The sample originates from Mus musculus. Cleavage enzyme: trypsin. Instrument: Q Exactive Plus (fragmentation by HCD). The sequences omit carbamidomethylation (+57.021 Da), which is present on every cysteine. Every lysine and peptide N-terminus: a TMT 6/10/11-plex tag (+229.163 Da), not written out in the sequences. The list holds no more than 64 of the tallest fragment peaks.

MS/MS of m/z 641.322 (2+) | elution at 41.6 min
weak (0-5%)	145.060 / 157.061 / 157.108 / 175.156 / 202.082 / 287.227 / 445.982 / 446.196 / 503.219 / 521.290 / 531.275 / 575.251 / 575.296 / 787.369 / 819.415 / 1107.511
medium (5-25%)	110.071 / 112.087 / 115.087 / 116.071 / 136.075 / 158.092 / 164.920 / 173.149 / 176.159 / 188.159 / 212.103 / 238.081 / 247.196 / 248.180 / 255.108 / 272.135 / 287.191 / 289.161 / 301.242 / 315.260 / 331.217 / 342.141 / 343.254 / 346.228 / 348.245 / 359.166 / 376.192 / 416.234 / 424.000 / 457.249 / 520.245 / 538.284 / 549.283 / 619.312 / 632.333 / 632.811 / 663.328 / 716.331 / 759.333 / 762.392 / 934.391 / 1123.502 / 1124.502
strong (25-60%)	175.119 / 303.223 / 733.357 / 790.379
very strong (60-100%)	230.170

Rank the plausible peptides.
TW[+31.9898]NVGSSNR, probability 90%

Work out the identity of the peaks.
- 112.087: immonium R-17
- 157.108: y1-18
- 158.092: y1-17
- 175.119: y1
- 230.170: tag ion
- 272.135: y2-17
- 289.161: y2
- 303.223: a1
- 331.217: b1
- 359.166: y3-17
- 376.192: y3
- 446.196: y4-17
- 503.219: y5-17
- 520.245: y5
- 521.290: a2
- 531.275: b2-18
- 549.283: b2
- 619.312: y6
- 632.811: prec-17^2
- 663.328: b3
- 716.331: y7-17
- 733.357: y7
- 762.392: b4
- 819.415: b5
- 934.391: y8-17
- 1107.511: b8

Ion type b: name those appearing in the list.
b1, b2, b3, b4, b5 and b8.